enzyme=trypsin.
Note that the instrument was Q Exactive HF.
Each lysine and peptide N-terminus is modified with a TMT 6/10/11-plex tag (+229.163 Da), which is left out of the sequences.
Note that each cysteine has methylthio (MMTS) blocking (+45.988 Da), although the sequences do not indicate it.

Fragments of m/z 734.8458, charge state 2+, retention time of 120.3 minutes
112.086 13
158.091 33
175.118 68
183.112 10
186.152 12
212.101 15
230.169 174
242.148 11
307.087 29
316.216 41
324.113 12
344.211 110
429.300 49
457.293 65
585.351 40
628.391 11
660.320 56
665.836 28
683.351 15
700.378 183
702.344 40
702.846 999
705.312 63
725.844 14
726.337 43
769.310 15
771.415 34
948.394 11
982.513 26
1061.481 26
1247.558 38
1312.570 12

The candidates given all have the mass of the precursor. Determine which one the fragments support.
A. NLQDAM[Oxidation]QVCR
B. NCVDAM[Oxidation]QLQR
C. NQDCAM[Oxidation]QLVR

Which one? A, NLQDAM[Oxidation]QVCR. How many b and y ions does each candidate match? 8 for A, 2 for B and 2 for C.

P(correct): 99%
Fragment ions: imm(R-NH3) 112.086; y1-NH3 158.091; y1 175.118; intact tag 230.169; y2-NH3 307.087; a1 316.216; y2 324.113; b1 344.211; a2 429.300; b2 457.293; b3 585.351; b4-NH3 683.351; b4 700.378; precursor-CH4SO^2 702.846; y6-CH4SO 705.312; precursor-H2O^2 725.844; precursor-NH3^2 726.337; y6 769.310; b5 771.415; y8-CH4SO 948.394; b7-CH4SO 982.513; y9-CH4SO 1061.481